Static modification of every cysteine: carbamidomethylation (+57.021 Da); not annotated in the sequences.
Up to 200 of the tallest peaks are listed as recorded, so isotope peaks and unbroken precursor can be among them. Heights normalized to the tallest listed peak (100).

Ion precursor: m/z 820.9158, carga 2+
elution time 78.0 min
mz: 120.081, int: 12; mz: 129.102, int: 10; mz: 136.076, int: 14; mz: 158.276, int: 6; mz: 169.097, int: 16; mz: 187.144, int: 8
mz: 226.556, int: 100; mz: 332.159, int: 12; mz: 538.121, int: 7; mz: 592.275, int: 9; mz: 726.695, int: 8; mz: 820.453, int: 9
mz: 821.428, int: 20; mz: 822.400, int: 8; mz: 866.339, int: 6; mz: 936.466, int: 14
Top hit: PAYLM[Oxidation]LPTDLAYEK (confidence 0.90)
PTMs: oxidation on M5
Calculated monoisotopic mass: 1639.8167 Da
Error: +0.2 ppm
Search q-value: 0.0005
Annotation: 169.097 -> b2; 936.466 -> y8; 136.076 -> imm Y; 332.159 -> b3; 129.102 -> y1-H2O; 592.275 -> b5

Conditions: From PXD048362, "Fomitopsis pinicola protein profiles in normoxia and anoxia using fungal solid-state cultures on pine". Taxonomy: Fomitopsis pinicola. Proteolysis was carried out with trypsin. Source instrument: Orbitrap Exploris 480.